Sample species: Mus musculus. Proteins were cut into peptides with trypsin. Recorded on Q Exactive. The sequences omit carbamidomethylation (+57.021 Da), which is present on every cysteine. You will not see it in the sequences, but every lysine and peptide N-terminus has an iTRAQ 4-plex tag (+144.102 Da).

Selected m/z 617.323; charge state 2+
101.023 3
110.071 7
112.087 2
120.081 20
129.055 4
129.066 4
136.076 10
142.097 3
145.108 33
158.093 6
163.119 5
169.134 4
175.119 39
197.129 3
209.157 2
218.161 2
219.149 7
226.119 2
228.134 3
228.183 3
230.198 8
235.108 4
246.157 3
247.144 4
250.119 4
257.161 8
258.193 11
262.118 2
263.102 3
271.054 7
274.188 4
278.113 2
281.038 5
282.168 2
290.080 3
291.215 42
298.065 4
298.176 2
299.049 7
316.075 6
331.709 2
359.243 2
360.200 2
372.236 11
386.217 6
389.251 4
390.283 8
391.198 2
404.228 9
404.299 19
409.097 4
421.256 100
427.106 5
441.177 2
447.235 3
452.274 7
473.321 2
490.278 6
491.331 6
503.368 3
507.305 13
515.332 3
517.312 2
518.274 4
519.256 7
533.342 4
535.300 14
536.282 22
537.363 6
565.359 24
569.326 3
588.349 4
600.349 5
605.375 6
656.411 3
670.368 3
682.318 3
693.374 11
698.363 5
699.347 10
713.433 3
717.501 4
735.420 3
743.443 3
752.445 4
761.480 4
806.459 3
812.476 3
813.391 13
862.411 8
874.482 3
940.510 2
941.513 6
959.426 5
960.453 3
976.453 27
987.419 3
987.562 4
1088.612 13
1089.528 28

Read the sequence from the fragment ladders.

Given a precursor m/z of 617.323 and a charge of 2+, the neutral mass equals 1232.631 Da.

y series read C-terminus first; origin at water plus a proton (19.018):
y1 175.119: +156.101 = R
y2 274.188: +99.069 = V
y3 421.256: +147.068 = F
y4 536.282: +115.026 = possibly D
y5 699.347: +163.065 = Y
y6 862.411: +163.064 = Y
y7 976.453: +114.042 = N
Remainder from the last y ion to MH+: 257.19 = L/I with the terminal +144.10

The b ions, taken from the N-terminus, build up from a proton (1.007):
b1 258.193: +257.186 = L/I with the terminal +144.10
b2 372.236: +114.043 = N
b3 535.300: +163.064 = Y
b4 698.363: +163.063 = Y
b5 813.391: +115.028 = possibly D
b6 960.453: +147.062 = F
End of the b ladder to MH+ - H2O: 255.18 = a gap that could be R + V

Together the steps give LNYY[115.028]FVR, with each open stretch written as its mass. Read L as L or I.

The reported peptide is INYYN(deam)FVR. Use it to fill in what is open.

N(deam) accounts for the 115.028 gap (calc. 115.027).
Whole peptide: calculated 1232.631 Da, measured 1232.631.

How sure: 99%
Assignments: 175.12 y1; 274.19 y2; 421.26 y3; 536.28 y4; 699.35 y5; 862.41 y6; 976.45 y7; 258.19 b1; 372.24 b2; 535.30 b3; 698.36 b4; 813.39 b5; 960.45 b6; 158.09 y1-NH3; 257.16 y2-NH3; 404.23 y3-NH3; 519.26 y4-NH3; 682.32 y5-NH3; 959.43 y7-NH3; 518.27 b3-NH3; 230.20 a1; 507.31 a3; 670.37 a4; 219.15 internal FV-CO; 235.11 internal N(deam)F-CO; 247.14 internal FV; 250.12 internal NY-CO; 263.10 internal N(deam)F; 278.11 internal NY; 441.18 internal NYY; 112.09 immonium R-NH3; 120.08 immonium F; 136.08 immonium Y; 145.11 tag ion